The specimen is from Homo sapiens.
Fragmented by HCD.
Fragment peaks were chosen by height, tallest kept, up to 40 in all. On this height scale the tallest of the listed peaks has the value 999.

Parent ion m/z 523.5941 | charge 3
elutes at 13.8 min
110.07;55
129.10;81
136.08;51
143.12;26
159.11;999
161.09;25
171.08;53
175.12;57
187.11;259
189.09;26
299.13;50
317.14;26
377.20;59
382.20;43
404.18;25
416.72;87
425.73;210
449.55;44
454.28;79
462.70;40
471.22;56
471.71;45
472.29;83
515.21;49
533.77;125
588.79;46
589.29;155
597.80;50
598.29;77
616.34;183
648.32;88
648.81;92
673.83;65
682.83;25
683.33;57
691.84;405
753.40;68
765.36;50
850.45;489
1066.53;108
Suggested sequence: SVSTQSEPHGSPISR (prob. 99%)
Mods: none
Calculated monoisotopic mass: 1567.7590 Da
Cleavages seen: 9 of 14
Source protein: Valine--tRNA ligase, mitochondrial (VARS2, Q5ST30)
Measured neutral mass: 1567.760 Da
Residues whose order the peaks leave open: S1-V2, S6-E7, G10-S11, P12-S14
Labelled peaks: 175.12 is y1, 472.29 is y4, 616.34 is y6, 753.40 is y7, 377.20 is y7 2+, 850.45 is y8, 425.73 is y8 2+, 1066.53 is y10, 533.77 is y10 2+, 597.80 is y11 2+, 648.32 is y12 2+, 691.84 is y13 2+, 187.11 is b2, 454.28 is y4-H2O, 416.72 is y8-H2O 2+, 588.79 is y11-H2O 2+, 589.29 is y11-NH3 2+, 682.83 is y13-H2O 2+, 159.11 is a2, 161.09 is int. ST-CO, 171.08 is int. ST-H2O, 189.09 is int. ST, 299.13 is int. STQ-H2O, 317.14 is int. STQ, 404.18 is int. STQS, 110.07 is H immonium